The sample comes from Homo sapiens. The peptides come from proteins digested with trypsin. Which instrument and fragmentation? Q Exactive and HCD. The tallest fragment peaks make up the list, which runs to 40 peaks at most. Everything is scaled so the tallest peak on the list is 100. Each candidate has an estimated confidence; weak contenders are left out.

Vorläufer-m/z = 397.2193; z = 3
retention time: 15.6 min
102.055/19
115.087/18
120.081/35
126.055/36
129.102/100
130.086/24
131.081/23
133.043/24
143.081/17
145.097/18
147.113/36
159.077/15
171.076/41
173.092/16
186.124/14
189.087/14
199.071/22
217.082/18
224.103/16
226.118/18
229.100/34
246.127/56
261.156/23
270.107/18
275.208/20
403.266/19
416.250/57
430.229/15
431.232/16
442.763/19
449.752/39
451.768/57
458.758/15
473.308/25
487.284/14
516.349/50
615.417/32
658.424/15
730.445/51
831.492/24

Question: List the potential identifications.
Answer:
#1 ESAATDVLQKK (confidence 0.99)

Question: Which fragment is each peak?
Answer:
m/z 102.055: a1
m/z 115.087: AA-28 internal
m/z 129.102: y1-18
m/z 130.086: y1-17
m/z 131.081: SA-28 internal
m/z 143.081: AA internal
m/z 145.097: AT-28 internal
m/z 147.113: y1
m/z 159.077: SA internal
m/z 173.092: AT internal
m/z 189.087: a2
m/z 199.071: b2-18
m/z 217.082: b2
m/z 270.107: b3-18
m/z 275.208: y2
m/z 403.266: y3
m/z 416.250: y7^2
m/z 442.763: y8-18^2
m/z 451.768: y8^2
m/z 487.284: y9^2
m/z 516.349: y4
m/z 615.417: y5
m/z 730.445: y6
m/z 831.492: y7